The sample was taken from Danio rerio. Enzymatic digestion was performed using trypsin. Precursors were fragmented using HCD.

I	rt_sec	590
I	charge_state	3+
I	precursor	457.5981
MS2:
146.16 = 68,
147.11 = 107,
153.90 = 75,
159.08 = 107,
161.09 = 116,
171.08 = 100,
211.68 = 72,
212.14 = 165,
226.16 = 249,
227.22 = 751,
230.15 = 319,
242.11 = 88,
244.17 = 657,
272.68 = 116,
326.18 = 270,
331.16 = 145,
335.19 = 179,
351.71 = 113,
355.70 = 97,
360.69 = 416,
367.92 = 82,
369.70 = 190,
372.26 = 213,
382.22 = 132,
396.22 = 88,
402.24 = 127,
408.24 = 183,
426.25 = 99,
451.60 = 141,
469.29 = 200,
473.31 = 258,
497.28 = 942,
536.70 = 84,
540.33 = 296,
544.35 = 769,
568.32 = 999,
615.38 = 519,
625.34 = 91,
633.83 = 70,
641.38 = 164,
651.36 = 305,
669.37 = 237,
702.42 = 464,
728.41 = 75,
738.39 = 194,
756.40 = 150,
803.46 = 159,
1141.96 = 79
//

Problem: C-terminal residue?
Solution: Residue: lysine (K).

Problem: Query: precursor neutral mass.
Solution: By the relation M = (m/z − 1.00728) × 3, M is 1369.772 Da.

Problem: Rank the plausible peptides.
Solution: RPATAATSAATKPK, very strong, 99%

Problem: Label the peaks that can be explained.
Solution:
* 147.11 = y1
* 159.08 = int(SA)
* 212.14 = int(TK-H2O)
* 226.16 = y2-H2O
* 230.15 = int(TK)
* 244.17 = y2
* 272.68 = y5++
* 326.18 = b7-H2O++
* 331.16 = int(AATS)
* 335.19 = b7++
* 351.71 = y7++
* 369.70 = b8-H2O++
* 372.26 = y3
* 402.24 = y8++
* 408.24 = b4-H2O
* 426.25 = b4
* 451.60 = prec-H2O+++
* 469.29 = a5
* 473.31 = y4
* 497.28 = b5
* 540.33 = a6
* 544.35 = y5
* 568.32 = b6
* 615.38 = y6
* 641.38 = a7
* 651.36 = b7-H2O
* 669.37 = b7
* 702.42 = y7
* 728.41 = a8
* 738.39 = b8-H2O
* 756.40 = b8
* 803.46 = y8